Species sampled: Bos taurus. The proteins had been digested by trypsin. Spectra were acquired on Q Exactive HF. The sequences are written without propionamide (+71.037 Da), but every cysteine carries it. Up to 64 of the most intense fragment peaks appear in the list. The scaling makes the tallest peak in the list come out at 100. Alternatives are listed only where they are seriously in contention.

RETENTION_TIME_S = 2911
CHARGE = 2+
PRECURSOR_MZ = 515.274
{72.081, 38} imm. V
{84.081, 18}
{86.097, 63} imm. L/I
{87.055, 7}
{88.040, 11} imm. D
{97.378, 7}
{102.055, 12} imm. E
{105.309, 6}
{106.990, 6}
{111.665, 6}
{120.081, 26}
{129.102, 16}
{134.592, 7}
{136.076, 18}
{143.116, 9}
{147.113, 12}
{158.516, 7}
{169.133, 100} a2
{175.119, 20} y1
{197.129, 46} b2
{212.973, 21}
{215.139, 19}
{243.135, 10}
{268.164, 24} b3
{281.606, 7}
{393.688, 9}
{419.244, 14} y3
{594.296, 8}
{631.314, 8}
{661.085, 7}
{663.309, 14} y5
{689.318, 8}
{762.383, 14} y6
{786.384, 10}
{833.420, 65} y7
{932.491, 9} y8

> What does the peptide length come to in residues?
Peptide length = 9 residues.

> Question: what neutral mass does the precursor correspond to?
From (m/z − 1.00728) × 2 we get 1028.533 Da.

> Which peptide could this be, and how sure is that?
PVAVEDIMR
Chance of being right: 99%

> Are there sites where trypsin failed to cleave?
There are none.